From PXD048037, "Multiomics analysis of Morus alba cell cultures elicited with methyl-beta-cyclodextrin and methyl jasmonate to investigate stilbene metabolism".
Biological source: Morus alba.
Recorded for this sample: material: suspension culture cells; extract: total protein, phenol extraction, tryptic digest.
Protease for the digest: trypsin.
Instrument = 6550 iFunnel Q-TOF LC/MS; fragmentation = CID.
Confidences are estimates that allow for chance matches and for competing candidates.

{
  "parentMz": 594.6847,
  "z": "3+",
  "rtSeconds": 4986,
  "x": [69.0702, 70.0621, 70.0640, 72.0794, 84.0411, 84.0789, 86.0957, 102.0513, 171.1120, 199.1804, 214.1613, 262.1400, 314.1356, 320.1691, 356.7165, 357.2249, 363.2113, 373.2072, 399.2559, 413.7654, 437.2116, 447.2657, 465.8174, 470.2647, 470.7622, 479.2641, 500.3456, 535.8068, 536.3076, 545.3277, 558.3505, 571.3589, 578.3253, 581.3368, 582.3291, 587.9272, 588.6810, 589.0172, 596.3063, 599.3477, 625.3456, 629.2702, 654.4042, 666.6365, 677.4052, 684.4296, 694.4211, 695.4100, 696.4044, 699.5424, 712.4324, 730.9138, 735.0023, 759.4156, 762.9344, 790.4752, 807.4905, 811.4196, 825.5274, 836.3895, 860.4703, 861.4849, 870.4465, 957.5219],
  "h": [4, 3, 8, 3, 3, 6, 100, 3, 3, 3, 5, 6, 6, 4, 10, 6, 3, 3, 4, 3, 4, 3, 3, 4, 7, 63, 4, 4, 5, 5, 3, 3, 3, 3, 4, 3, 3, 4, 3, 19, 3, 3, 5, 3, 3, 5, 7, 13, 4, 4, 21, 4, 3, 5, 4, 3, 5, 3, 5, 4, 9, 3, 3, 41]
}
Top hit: [Carbamyl]-AKGVSILLPTDVVIADK [doubtful, 20%] or AK[Carbamyl]GVSILLPTDVVIADK [doubtful, 15%] or none of these [leaning, 65%]
Precursor neutral mass: 1781.032 Da
Ions assigned, assuming the first:
| m/z | ion |
|---|---|
| 262.1400 | y2 +DK |
| 545.3277 | y5 +VIA |
| 759.4156 | y7 +DV |
| 860.4703 | y8 +T |
| 957.5219 | y9 +P |
| 479.2641 | y9²⁺ |
| 535.8068 | y10²⁺ +L |
| 599.3477 | b6 |
| 712.4324 | b7 +L |
| 356.7165 | b7²⁺ |
| 581.3368 | b6-H2O |
| 694.4211 | b7-H2O |
| 695.4100 | b7-NH3 |
| 588.6810 | p-H2O³⁺ |
| 314.1356 | internal-PTD |
| 70.0640 | immonium P |
| 72.0794 | immonium V |
| 86.0957 | immonium L/I |
| 536.3076 | y10²⁺ M+1 |
| 589.0172 | p-H2O³⁺ M+1 |